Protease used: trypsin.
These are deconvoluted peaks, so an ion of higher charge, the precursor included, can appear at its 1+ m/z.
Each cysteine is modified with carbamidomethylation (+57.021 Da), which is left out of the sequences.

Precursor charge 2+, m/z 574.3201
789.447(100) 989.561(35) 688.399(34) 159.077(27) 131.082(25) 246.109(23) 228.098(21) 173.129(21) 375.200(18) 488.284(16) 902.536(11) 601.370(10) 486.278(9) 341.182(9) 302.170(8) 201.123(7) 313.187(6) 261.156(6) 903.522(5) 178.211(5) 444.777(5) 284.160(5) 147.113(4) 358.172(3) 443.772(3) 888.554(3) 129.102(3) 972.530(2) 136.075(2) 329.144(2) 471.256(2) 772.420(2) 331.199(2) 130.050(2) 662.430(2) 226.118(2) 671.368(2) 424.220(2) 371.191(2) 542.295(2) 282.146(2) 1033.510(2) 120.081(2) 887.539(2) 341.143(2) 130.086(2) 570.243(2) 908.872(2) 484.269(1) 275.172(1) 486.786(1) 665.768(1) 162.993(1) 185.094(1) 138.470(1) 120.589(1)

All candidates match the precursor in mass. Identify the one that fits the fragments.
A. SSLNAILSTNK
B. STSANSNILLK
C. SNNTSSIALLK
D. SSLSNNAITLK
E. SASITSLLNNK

Candidate E. Matching b and y ions: 2 for A, 1 for B, 1 for C, 1 for D and 11 for E.

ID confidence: firm, 99%
Annotated peaks: 129.10 [y1-H2O] | 130.09 [y1-NH3] | 131.08 [a2] | 147.11 [y1] | 159.08 [b2] | 173.13 [int. SI-CO] | 201.12 [int. SI] | 228.10 [b3-H2O] | 246.11 [b3] | 261.16 [y2] | 284.16 [int. SIT-H2O] | 302.17 [int. SIT] | 341.18 [b4-H2O] | 358.17 [y3-NH3] | 375.20 [y3] | 471.26 [y4-NH3] | 486.28 [y9-H2O++] | 488.28 [y4] | 601.37 [y5] | 671.37 [y6-NH3] | 688.40 [y6] | 772.42 [y7-NH3] | 789.45 [y7] | 902.54 [y8] | 972.53 [y9-NH3] | 989.56 [y9]